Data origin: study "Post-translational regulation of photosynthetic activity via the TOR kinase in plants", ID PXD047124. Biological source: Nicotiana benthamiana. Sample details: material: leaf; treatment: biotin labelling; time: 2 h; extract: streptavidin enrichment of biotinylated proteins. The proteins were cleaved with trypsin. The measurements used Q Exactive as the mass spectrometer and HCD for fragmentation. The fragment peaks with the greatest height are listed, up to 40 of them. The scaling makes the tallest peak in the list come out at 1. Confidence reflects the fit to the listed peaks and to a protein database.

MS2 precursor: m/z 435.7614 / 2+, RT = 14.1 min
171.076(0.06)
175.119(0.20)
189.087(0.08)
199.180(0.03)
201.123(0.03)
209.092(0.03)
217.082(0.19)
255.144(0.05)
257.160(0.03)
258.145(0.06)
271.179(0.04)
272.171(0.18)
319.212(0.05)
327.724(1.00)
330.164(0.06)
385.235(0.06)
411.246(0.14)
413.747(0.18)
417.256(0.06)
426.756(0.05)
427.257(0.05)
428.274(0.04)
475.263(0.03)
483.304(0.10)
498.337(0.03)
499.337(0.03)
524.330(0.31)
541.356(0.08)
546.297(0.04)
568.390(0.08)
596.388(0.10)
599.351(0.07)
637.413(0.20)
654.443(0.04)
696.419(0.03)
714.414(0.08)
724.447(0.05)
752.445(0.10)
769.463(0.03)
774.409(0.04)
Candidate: TDILRPR, probability 95%; TDIIRPR, probability 5%
The sequence fits with Ile and with Leu.
Mods: none; Intensity explained: 74%; Cleavages seen: 6 of 6; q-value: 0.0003
Marked peaks under the best match:
175.119  y1
272.171  y2
428.274  y3
541.356  y4
271.179  y4(2+)
654.443  y5
327.724  y5(2+)
769.463  y6
385.235  y6(2+)
217.082  b2
330.164  b3
599.351  b5
255.144  y2-NH3
411.246  y3-NH3
524.330  y4-NH3
637.413  y5-NH3
319.212  y5-NH3(2+)
752.445  y6-NH3
189.087  a2
426.756  prec-H2O(2+)
427.257  prec-H2O(2+)+i